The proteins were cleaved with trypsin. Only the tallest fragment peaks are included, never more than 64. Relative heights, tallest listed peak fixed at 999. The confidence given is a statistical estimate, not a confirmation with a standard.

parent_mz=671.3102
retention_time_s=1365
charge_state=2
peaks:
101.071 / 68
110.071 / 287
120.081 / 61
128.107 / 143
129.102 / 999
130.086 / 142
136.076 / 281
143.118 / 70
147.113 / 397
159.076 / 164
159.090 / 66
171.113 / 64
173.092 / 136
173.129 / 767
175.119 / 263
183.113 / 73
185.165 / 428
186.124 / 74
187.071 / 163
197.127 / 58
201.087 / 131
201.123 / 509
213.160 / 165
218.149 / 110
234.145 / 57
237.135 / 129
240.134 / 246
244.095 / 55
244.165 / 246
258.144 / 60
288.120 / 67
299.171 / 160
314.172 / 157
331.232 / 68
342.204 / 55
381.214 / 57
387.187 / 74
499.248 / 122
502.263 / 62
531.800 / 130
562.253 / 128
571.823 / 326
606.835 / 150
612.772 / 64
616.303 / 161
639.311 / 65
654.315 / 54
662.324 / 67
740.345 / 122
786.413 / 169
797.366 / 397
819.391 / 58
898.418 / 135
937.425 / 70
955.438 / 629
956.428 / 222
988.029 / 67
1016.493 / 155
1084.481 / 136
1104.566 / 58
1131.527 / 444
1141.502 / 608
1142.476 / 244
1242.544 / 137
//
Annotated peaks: 147.113 [y1+], 234.145 [y2+], 381.214 [y3+], 740.345 [y6+], 797.366 [y7+], 898.418 [y8+], 955.438 [y9+], 1084.481 [y10+], 1141.502 [y11+], 1242.544 [y12+], 201.123 [b2+], 258.144 [b3+], 387.187 [b4+], 129.102 [y1-H2O+], 130.086 [y1-NH3+], 937.425 [y9-H2O+], 562.253 [y11-H2O++], 612.772 [y12-H2O++], 183.113 [b2-H2O+], 240.134 [b3-H2O+], 173.129 [a2+], 159.076 [internal-TG], 187.071 [internal-GE], 244.095 [internal-GEG], 288.120 [internal-TGE], 120.081 [imm. F]
Top hit: VTGEGTGTEEFSK
Posterior probability: 99%
Mods: none
Molecular formula: C56H88N14O24
Mass error: -2.8 ppm
Intensity explained: 53%
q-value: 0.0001